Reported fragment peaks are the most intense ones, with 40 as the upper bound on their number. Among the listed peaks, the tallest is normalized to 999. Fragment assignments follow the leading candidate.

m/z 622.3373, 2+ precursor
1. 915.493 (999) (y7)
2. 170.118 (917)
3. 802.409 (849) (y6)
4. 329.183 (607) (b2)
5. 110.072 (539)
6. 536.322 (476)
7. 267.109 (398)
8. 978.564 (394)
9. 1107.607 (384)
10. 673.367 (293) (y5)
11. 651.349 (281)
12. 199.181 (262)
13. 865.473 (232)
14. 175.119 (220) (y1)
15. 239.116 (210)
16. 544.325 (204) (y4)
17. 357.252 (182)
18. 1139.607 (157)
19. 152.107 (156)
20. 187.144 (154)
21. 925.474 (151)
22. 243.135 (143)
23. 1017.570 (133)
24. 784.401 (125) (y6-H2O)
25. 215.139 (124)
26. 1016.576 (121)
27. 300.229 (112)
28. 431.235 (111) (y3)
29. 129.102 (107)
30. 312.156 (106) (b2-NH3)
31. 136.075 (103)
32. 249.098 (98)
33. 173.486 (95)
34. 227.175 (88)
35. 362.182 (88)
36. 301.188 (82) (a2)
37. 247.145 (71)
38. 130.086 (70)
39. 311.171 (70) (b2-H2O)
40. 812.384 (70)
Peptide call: NK(hib)IEELQQR
Chance of being right: 0.90
Calculated monoisotopic mass: 1242.6568 Da
Intensity explained: 37%
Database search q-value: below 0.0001
From protein: GRIP1-associated protein 1 (Gripap1, Q8VD04)
Organism: Mus musculus
Observed mass: 1242.660 Da
Stretches of unproven order: N1-K2

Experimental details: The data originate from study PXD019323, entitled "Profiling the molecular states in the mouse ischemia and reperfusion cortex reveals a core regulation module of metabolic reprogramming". Source organism: Mus musculus. Protein digestion was performed with trypsin. Precursors were fragmented using HCD; instrument: Q Exactive Plus.